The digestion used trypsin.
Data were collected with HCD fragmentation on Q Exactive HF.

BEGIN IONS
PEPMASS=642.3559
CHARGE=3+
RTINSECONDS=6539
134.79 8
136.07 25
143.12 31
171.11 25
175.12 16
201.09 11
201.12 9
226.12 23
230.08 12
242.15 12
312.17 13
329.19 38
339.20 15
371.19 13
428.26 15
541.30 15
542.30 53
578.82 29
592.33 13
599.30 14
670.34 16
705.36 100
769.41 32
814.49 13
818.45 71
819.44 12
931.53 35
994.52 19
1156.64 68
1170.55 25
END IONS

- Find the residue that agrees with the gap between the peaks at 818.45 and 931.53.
  The two peaks differ by 113.08; this matches leucine or isoleucine (L/I), residue mass 113.08.

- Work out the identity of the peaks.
  705.36	y6
818.45	y7
1156.64	y10
542.30	y5
329.19	y3
931.53	y8
769.41	b8
143.12	a2
578.82	y10^2
136.07	imm Y
171.11	b2
226.12	int PQ
994.52	b10
175.12	y1
541.30	b6
428.26	y4
339.20	int IPQ
312.17	y3-NH3
371.19	b4
242.15	b3
201.09	int AE

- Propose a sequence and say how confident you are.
  AVAEAVDIPQILYNVPGR
Probability correct: 99%